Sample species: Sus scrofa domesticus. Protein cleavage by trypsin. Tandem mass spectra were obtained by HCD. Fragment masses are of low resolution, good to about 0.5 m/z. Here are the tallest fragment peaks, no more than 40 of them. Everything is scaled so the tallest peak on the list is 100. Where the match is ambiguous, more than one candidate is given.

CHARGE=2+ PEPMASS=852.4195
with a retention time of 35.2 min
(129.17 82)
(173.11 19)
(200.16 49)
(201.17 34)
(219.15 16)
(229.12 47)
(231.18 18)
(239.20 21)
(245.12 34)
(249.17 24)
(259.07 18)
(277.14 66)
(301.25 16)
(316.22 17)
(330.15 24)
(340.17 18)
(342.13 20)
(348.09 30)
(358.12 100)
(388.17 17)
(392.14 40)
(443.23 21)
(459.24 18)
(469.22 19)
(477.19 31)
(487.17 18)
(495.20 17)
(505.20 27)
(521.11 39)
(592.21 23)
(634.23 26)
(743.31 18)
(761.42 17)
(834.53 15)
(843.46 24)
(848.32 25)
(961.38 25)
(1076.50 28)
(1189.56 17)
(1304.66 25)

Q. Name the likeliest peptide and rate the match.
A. AKTVDLDLSSAC(+57.02)THSV (high, 99%)

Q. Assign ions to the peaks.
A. 200.16 = b2, 301.25 = b3, 342.13 = y3, 443.23 = y4, 743.31 = b7 or y7-H2O, 761.42 = y7, 843.46 = precursor-H2O++, 848.32 = y8, 961.38 = y9, 1076.50 = y10, 1189.56 = y11, 1304.66 = y12

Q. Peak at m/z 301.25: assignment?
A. m/z: 301.25 | Ion: b3 | Description: the first 3 residues (AKT), charge 1+

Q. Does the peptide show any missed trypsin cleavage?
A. 1 missed, following K2.

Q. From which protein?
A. Solute carrier family 7 member 3 (SLC7A3, A0A8D0LQ05), residues 604 to 619.